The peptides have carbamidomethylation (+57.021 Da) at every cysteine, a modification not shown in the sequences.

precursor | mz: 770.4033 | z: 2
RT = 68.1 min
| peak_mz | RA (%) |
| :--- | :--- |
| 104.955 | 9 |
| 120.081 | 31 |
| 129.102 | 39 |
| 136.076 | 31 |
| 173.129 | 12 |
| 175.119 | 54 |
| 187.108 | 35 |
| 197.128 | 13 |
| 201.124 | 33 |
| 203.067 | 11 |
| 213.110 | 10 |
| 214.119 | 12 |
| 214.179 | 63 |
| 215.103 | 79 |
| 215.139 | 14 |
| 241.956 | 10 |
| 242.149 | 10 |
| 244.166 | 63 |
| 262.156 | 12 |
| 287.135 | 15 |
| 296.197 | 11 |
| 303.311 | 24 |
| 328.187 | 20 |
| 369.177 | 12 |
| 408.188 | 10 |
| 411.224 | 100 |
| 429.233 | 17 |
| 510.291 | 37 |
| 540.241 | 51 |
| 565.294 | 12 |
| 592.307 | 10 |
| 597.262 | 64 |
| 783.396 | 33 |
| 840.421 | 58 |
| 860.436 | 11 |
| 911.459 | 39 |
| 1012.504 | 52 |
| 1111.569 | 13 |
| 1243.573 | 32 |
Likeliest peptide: DVITVTAGPGNVGDPK, almost certain
Intensity explained: 63%; Cleavages seen: 8 of 15; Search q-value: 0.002; Source protein: Dystroglycan (DAG1, A0A2B4SZD0); Location: 193-208; Species: Stylophora pistillata; Order not fixed by the main ion series: D1-V2, P9-D14, P15-K16
Labelled peaks:
| m/z | ion |
|---|---|
| 129.10 | y1-H2O |
| 173.13 | TV-CO internal |
| 187.11 | a2 |
| 197.13 | IT-H2O internal |
| 201.12 | TV internal |
| 214.12 | NV internal |
| 215.10 | b2 |
| 215.14 | IT internal |
| 244.17 | y2 |
| 328.19 | b3 |
| 369.18 | VGDP internal |
| 411.22 | b4-H2O |
| 429.23 | b4 |
| 510.29 | b5-H2O |
| 540.24 | PGNVGD internal |
| 783.40 | y8 |
| 840.42 | y9 |
| 911.46 | y10 |
| 1012.50 | y11 |
| 1111.57 | y12 |

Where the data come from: The proteins were cleaved with trypsin. The instrument in this experiment was Q Exactive HF.